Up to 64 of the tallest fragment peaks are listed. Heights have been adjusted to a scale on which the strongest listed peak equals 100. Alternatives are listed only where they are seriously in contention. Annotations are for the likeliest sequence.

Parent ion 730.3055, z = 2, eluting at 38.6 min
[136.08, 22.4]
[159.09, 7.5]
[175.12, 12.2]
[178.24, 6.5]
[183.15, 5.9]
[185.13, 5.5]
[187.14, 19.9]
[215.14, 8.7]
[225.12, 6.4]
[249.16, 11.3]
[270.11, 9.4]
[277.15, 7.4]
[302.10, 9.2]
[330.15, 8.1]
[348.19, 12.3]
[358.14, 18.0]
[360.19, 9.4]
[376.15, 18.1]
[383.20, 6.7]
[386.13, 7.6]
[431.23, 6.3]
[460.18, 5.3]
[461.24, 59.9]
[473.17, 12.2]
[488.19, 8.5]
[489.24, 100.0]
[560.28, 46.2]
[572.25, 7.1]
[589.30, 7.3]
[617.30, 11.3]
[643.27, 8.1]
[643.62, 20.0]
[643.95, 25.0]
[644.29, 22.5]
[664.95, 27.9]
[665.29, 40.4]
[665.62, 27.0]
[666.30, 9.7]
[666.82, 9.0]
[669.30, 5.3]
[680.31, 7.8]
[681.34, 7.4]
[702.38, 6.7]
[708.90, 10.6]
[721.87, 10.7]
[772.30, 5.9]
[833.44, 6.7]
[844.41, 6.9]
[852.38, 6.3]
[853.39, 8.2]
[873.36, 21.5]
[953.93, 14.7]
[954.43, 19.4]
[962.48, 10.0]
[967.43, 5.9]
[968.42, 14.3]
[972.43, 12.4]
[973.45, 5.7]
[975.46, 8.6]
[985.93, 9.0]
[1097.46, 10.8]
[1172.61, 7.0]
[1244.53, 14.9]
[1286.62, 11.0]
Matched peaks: 386.13 y3 +HDD, 473.17 y4 +S, 643.27 y6 +AV, 873.36 y8 +TE, 972.43 y9 +V, 644.29 y11++ +EW, 302.10 b3 +N(deam)GE, 954.43 y9-H2O, 159.09 immonium W
Proposed peptide: N(deam)GEWVTEAVSHDD
Estimated confidence: good
Modified residues: deamidation on N1
Calculated mass: 1458.5899 Da
Mass error: +4.5 ppm
Cleavages seen: 7 of 12
Measured neutral mass: 1458.596 Da
Residues the ladder does not order: N1-G2, T6-E7, A8-V9, H11-D13

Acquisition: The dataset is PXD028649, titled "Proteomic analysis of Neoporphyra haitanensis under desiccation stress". The sample analysed here came from Pyropia haitanensis. Conditions of this sample: material: thalli; treatment: hydrated (control). The enzyme used for digestion was trypsin. The instrument was Orbitrap Fusion Lumos, and the fragmentation method was HCD.